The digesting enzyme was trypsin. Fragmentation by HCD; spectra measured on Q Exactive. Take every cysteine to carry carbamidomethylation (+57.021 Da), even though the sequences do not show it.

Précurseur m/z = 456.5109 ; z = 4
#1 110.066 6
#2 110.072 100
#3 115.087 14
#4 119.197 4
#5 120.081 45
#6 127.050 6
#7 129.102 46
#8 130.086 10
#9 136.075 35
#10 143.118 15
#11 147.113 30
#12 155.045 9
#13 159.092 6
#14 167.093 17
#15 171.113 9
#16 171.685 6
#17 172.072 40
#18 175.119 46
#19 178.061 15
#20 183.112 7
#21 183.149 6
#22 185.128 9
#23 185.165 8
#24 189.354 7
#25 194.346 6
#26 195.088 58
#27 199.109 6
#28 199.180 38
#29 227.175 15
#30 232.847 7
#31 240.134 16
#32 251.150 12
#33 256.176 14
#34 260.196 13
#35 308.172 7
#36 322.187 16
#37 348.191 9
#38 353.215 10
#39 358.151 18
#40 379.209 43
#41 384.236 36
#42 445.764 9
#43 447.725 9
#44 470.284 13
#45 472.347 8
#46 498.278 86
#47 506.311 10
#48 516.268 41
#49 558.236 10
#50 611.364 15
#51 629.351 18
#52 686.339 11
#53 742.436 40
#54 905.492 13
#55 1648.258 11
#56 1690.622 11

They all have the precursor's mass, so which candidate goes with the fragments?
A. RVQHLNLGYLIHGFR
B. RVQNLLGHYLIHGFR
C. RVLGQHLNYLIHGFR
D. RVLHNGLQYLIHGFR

B
The counts of b and y ions that match are 9 for A, 12 for B, 8 for C and 9 for D.

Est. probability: 99%
Peak annotations: 110.072 [imm(H)] | 120.081 [b2-NH3^2] | 136.075 [imm(Y)] | 143.118 [internal-LG-CO] | 167.093 [internal-GH-CO] | 171.113 [internal-LG] | 175.119 [y1] | 195.088 [internal-GH] | 199.180 [internal-LL-CO] | 227.175 [internal-LL] | 251.150 [internal-IH] | 256.176 [b2] | 308.172 [internal-LGH] | 322.187 [y2] | 348.191 [y8^3] | 358.151 [internal-GHY] | 379.209 [y3] | 384.236 [b3] | 470.284 [a4] | 498.278 [b4] | 516.268 [y4] | 611.364 [b5] | 629.351 [y5] | 742.436 [y6] | 905.492 [y7]